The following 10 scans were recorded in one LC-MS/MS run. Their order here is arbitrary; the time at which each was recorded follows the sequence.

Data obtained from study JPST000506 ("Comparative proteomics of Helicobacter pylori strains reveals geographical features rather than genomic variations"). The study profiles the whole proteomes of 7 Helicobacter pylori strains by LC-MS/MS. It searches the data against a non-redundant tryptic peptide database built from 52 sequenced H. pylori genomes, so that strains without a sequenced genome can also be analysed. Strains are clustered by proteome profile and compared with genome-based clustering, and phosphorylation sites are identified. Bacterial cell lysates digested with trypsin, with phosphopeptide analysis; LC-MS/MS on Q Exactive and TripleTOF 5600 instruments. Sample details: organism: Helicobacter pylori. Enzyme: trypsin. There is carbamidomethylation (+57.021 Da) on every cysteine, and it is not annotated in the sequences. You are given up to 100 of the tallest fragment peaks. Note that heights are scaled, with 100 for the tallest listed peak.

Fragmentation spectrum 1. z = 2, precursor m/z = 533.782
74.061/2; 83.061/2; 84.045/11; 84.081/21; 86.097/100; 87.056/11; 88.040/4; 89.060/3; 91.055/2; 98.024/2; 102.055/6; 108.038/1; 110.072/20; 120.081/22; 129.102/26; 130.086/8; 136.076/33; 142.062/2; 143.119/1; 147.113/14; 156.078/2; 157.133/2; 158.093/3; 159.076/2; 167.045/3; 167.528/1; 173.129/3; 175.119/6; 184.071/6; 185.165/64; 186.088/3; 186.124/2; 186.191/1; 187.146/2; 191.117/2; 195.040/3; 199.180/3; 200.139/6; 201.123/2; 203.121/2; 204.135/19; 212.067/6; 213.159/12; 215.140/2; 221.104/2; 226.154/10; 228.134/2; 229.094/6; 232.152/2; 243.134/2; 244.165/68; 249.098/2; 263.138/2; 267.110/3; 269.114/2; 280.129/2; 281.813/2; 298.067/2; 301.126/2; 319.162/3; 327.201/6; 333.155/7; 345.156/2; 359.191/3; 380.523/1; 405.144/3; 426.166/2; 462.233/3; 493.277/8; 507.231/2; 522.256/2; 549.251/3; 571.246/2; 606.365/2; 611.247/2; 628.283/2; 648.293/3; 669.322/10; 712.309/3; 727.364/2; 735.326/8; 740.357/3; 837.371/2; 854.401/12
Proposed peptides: {"LVNAFYDPK": 0.99}
Labelled peaks:
- imm L/I, 86.097
- y2, 244.165
- a2, 185.165
- imm Y, 136.076
- y1-H2O, 129.102
- imm F, 120.081
- imm K-NH3, 84.081
- y1, 147.113
- y7, 854.401
- b2, 213.159
- imm N, 87.056
- y5, 669.322
- y2-H2O, 226.154
- y1-NH3, 130.086
- internal-NAF, 333.155
- b3, 327.201
- imm D, 88.040
- y6, 740.357
- y3, 359.191
- internal-NA, 186.088
- internal-NA-CO, 158.093
- y4, 522.256
- y7-NH3, 837.371
- internal-FYD, 426.166
tR = 93.9 min

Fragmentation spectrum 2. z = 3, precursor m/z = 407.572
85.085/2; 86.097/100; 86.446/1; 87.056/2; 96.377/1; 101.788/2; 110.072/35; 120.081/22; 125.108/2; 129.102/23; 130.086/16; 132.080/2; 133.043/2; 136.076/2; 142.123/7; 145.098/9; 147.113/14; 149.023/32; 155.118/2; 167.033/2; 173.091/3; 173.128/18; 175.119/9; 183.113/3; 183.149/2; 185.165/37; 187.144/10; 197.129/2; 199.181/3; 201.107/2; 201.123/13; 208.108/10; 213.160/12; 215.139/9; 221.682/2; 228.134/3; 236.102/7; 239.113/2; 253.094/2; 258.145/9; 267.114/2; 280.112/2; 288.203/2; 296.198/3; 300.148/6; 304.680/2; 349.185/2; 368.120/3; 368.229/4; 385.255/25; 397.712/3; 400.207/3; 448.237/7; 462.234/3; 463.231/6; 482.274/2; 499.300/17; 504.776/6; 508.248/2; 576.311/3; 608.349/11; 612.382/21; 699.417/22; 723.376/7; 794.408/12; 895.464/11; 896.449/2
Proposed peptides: {"LVITADGTFRK": 0.99}
Labelled peaks:
- imm L/I, 86.097
- a2, 185.165
- y1-H2O, 129.102
- imm F, 120.081
- y1-NH3, 130.086
- y1, 147.113
- b2, 213.160
- y7, 794.408
- y5, 608.349
- y8, 895.464
- internal-IT-CO, 187.144
- internal-IT, 215.139
- internal-TA-CO, 145.098
- y6, 723.376
- y8 2+, 448.237
- y9 2+, 504.776
- internal-TA, 173.091
- y7 2+, 397.712
- internal-IT-H2O, 197.129
- y5 2+, 304.680
Probable second peptide in the scan: LSLNPIR/2 at m/z 406.75, with y1 175.119, b2 201.123, y2 288.203, y3 385.255, y4 499.300, y5 612.382, y6 699.417
tR = 79.2 min

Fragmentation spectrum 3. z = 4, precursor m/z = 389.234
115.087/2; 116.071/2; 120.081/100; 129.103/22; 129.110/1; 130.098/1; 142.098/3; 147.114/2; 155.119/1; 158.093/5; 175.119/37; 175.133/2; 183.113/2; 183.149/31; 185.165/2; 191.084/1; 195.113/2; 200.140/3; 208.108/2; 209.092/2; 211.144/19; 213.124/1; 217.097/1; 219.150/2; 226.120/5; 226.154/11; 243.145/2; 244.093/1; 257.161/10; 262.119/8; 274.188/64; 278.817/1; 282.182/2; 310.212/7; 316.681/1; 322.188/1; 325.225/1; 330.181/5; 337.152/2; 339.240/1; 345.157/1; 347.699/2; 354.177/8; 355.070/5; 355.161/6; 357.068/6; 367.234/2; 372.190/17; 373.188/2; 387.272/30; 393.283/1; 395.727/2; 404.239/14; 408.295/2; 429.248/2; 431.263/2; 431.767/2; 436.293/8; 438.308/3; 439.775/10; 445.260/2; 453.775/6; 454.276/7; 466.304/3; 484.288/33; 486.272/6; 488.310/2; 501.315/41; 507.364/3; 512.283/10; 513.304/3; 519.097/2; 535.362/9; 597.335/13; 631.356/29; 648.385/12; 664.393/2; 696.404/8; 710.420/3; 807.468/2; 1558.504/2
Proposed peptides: {"KNEPKPLVFNIVR": 0.99}
Labelled peaks:
- imm F, 120.081
- y2, 274.188
- y4, 501.315
- y1, 175.119
- y4-NH3, 484.288
- internal-PL-CO, 183.149
- y3, 387.272
- y5-NH3, 631.356
- internal-PL, 211.144
- b3, 372.190
- b7 2+, 404.239
- b5, 597.335
- y5, 648.385
- internal-PK, 226.154
- y2-NH3, 257.161
- internal-PKPLV, 535.362
- internal-FN, 262.119
- b3-H2O, 354.177
- internal-PKPL, 436.293
- internal-PLV, 310.212
- b8 2+ 13C, 454.276
- b8 2+, 453.775
- b3-NH3, 355.161
- y1-NH3, 158.093
- b2-NH3, 226.120
- internal-KPLV, 438.308
- b7-NH3 2+, 395.727
- b7, 807.468
- b6 2+, 347.699
- b8-NH3 2+, 445.260
- b2, 243.145
- internal-NE, 244.093
- internal-KPL, 339.240
tR = 116.1 min

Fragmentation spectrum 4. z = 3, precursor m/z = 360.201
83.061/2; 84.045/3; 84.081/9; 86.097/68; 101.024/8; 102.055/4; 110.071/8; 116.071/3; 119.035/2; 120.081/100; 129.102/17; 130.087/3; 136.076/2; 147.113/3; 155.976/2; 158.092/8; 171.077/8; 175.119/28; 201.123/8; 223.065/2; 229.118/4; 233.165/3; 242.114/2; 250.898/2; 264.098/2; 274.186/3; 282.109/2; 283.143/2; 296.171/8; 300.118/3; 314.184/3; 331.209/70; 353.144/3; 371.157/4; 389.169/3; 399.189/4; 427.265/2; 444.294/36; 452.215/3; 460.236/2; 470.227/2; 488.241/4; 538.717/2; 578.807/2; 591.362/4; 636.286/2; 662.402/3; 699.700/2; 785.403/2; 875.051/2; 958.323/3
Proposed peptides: {"VESTAFLGVR": 0.99}
Labelled peaks:
- imm F, 120.081
- y3, 331.209
- imm L/I, 86.097
- y4, 444.294
- y1, 175.119
- y1-NH3, 158.092
- a2, 201.123
- y5, 591.362
- b2, 229.118
- b4-H2O, 399.189
- b5, 488.241
- imm E, 102.055
- y2, 274.186
- y3-NH3, 314.184
- internal-ESTA, 389.169
- y6, 662.402
- imm E-H2O, 84.045
- b5-H2O, 470.227
- y4-NH3, 427.265
tR = 103.6 min

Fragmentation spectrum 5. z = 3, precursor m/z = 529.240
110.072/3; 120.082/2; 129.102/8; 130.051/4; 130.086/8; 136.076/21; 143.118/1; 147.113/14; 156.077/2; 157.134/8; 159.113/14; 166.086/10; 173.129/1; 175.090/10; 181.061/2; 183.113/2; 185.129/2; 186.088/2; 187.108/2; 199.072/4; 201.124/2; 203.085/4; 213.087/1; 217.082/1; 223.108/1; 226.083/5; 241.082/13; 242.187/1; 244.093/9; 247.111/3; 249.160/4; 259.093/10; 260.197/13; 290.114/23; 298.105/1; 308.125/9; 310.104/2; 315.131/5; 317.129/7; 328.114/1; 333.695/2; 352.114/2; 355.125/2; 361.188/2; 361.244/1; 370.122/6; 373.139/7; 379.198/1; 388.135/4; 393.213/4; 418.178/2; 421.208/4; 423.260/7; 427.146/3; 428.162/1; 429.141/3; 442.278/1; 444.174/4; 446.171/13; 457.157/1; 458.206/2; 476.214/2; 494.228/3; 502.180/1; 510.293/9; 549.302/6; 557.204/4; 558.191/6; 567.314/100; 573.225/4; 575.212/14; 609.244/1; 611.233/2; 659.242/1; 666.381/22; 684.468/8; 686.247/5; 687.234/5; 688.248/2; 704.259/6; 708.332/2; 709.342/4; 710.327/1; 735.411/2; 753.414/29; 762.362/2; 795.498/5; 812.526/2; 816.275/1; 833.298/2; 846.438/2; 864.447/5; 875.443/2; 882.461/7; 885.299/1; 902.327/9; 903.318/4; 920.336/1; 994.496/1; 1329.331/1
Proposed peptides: {"MANEEEESVGSYIK": 0.99}
Labelled peaks:
- y5, 567.314
- y7, 753.414
- internal-GSY-H2O, 290.114
- y6, 666.381
- imm Y, 136.076
- y1, 147.113
- internal-SV-CO, 159.113
- b5, 575.212
- internal-EE-H2O, 241.082
- b4, 446.171
- y2, 260.197
- a2, 175.090
- internal-EE, 259.093
- internal-NE, 244.093
- y4, 510.293
- b8-H2O, 902.327
- internal-GSY, 308.125
- y1-NH3, 130.086
- y1-H2O, 129.102
- b3, 317.129
- y8, 882.461
- y3, 423.260
- y5-H2O, 549.302
- internal-EEE-H2O, 370.122
- b6, 704.259
- b5-NH3, 558.191
- b6-NH3, 687.234
- internal-ANE, 315.131
- b6-H2O, 686.247
- internal-NE-H2O, 226.083
- y8-H2O, 864.447
- internal-EEE, 388.135
- internal-GSYI, 421.208
- internal-ES-H2O, 199.072
- internal-ANEE, 444.174
- b2, 203.085
- b5-H2O, 557.204
- b4-NH3, 429.141
- internal-AN, 186.088
- y6 2+, 333.695
- b7, 833.298
- y7-H2O, 735.411
- a4, 418.178
- internal-SV, 187.108
- internal-NEEE, 502.180
- b4-H2O, 428.162
- y2-H2O, 242.187
- b8, 920.336
- internal-ES, 217.082
- b7-NH3, 816.275
tR = 102.8 min

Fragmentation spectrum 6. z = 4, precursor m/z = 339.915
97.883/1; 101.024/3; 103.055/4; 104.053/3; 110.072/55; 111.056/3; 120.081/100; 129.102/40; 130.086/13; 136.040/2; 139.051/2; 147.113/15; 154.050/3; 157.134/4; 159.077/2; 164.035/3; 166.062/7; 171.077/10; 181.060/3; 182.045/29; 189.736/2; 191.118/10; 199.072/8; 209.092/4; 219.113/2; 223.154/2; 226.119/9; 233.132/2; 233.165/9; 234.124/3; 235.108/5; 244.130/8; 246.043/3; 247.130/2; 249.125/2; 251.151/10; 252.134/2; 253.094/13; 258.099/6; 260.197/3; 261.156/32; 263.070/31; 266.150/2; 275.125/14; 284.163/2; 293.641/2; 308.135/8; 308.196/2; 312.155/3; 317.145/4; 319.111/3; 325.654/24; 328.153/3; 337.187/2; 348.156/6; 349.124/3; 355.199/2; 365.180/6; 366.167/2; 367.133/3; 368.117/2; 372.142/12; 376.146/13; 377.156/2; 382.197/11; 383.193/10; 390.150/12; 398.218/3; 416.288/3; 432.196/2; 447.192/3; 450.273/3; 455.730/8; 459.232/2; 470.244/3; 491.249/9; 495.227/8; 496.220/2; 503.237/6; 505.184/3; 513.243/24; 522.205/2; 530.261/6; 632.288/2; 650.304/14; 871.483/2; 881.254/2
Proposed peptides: {"DM[Oxidation]LAFIHHDNK": 0.90, "DM[Oxidation]LAFIHHNDK": 0.05}
More than one peptide fits the precursor and some of the fragments.
Labelled peaks for the leading candidate:
- imm F, 120.081
- imm H, 110.072
- y1-H2O, 129.102
- y2, 261.156
- b2, 263.070
- y5 2+, 325.654
- y4, 513.243
- y1, 147.113
- internal-HH, 275.125
- y5, 650.304
- internal-HD, 253.094
- y1-NH3, 130.086
- internal-HHD, 390.150
- y6 2+, 382.197
- internal-AF-CO, 191.118
- internal-IH, 251.151
- b4-CH4SO, 383.193
- y8 2+, 491.249
- y7 2+, 455.730
- b2-CH4SO, 199.072
- y2-NH3, 244.130
- y4-H2O, 495.227
- b5-CH4SO, 530.261
- a3, 348.156
- internal-IHHD, 503.237
- b3-CH4SO, 312.155
- internal-HDN, 367.133
- internal-FIH, 398.218
- imm M, 104.053
- b4, 447.192
- internal-AF, 219.113
- internal-HH-CO, 247.130
- y5-H2O, 632.288
- y4-NH3, 496.220
- b9 3+, 366.167
- internal-IH-CO, 223.154
tR = 47.1 min

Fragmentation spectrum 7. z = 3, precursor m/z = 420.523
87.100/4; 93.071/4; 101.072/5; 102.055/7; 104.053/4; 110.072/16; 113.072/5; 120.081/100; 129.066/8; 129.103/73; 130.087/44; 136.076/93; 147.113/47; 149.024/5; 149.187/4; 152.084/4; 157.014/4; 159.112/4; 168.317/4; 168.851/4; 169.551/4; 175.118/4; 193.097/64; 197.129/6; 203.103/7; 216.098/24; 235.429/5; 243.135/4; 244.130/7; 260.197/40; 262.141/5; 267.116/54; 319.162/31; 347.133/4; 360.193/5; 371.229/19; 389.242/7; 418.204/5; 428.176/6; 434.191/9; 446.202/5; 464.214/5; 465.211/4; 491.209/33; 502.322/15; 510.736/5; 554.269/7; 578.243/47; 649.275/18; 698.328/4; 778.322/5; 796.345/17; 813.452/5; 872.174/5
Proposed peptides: {"GYSGVFASGDGDK": 0.99}
Labelled peaks:
- imm F, 120.081
- imm Y, 136.076
- y1-H2O, 129.103
- a2, 193.097
- y6, 578.243
- y1, 147.113
- y1-NH3, 130.087
- y5, 491.209
- y3, 319.162
- internal-ASG, 216.098
- y7, 649.275
- y8, 796.345
- y4, 434.191
- y2-H2O, 244.130
- y8-H2O, 778.322
- b5, 464.214
- y2, 262.141
- b5-H2O, 446.202
- b4-H2O, 347.133
tR = 49.4 min

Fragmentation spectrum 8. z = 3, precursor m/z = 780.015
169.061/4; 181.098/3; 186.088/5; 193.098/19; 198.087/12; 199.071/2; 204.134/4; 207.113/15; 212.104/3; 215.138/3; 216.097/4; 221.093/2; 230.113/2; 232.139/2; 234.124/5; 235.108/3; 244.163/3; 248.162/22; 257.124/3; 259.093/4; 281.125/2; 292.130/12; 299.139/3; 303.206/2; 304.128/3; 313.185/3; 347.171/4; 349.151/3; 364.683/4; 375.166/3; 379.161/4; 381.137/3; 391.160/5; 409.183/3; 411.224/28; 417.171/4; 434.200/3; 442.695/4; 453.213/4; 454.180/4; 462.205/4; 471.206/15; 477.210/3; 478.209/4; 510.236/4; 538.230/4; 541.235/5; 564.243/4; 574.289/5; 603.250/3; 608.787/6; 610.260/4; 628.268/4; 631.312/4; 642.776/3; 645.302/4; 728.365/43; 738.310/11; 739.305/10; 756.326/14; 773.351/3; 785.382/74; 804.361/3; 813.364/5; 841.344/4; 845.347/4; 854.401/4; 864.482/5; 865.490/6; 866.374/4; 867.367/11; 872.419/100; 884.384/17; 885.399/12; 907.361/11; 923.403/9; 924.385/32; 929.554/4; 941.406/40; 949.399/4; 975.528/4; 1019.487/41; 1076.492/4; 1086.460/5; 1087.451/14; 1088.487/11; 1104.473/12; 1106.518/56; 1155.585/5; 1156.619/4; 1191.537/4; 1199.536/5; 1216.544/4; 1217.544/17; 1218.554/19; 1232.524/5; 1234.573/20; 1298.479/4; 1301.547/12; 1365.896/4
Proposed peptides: {"APNGSNSQQGYQSFSGPGYYTK": 0.95}
Labelled peaks:
- y8, 872.419
- y7, 785.382
- y10, 1106.518
- y6, 728.365
- y9, 1019.487
- b10, 941.406
- b10-NH3, 924.385
- y3, 411.224
- y2, 248.162
- y11, 1234.573
- y11-NH3 13C, 1218.554
- internal-GY-CO, 193.098
- b9, 884.384
- y11-NH3, 1217.544
- internal-SF-CO, 207.113
- b11-NH3, 1087.451
- b8, 756.326
- internal-YQ, 292.130
- b11, 1104.473
- b13-H2O, 1301.547
- internal-SQ-H2O, 198.087
- b9-NH3, 867.367
- y10-H2O, 1088.487
- b8-H2O, 738.310
- b8-NH3, 739.305
- b10-H2O, 923.403
- y11-H2O 2+, 608.787
- internal-QG, 186.088
- y4, 574.289
- b11-H2O, 1086.460
- b6, 541.235
- b12, 1232.524
- y11-H2O, 1216.544
- y8-H2O, 854.401
- y5, 631.312
- y9 2+, 510.236
- y6 2+, 364.683
- internal-SQ, 216.097
- b9-H2O, 866.374
- b7-H2O, 610.260
- internal-YQS, 379.161
- b7, 628.268
- internal-SNSQ, 417.171
- internal-QGY, 349.151
- internal-PN, 212.104
- internal-QQGY, 477.210
- internal-GPGY, 375.166
- internal-QQ, 257.124
- internal-SF, 235.108
- b5-H2O, 409.183
- internal-GY, 221.093
tR = 96.8 min

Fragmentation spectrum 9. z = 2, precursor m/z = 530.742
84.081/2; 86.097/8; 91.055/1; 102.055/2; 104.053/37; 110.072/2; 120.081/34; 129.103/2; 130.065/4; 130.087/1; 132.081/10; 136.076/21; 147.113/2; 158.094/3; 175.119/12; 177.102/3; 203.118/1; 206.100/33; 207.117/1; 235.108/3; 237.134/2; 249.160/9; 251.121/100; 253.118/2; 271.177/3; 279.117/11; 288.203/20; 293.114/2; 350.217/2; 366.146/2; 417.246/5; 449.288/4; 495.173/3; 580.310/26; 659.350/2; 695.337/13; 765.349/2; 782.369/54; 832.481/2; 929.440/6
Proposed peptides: {"MFSDYELR": 0.99}
Labelled peaks:
- a2, 251.121
- y6, 782.369
- imm M, 104.053
- imm F, 120.081
- y4, 580.310
- imm Y, 136.076
- y2, 288.203
- y5, 695.337
- y1, 175.119
- b2, 279.117
- imm L/I, 86.097
- y7, 929.440
- y3, 417.246
- y1-NH3, 158.094
- y2-NH3, 271.177
- internal-FS, 235.108
- internal-SDYE, 495.173
- b3, 366.146
- internal-YE, 293.114
- y6-NH3, 765.349
- imm E, 102.055
tR = 116.8 min

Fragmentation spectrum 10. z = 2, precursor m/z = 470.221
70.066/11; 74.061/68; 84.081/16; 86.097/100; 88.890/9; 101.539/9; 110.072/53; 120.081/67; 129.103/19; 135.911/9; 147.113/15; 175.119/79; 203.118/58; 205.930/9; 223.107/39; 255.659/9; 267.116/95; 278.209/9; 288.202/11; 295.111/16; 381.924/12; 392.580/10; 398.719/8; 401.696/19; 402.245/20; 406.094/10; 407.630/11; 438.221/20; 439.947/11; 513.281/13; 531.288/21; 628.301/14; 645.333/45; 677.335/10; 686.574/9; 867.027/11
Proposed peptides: {"M[Oxidation]FNENIR": 0.99}
Labelled peaks:
- imm L/I, 86.097
- a2, 267.116
- y1, 175.119
- imm F, 120.081
- y5, 645.333
- y4, 531.288
- parent-CH4SO 2+, 438.221
- y3, 402.245
- b2, 295.111
- y5-NH3, 628.301
- y4-H2O, 513.281
- y2, 288.202
tR = 5.5 min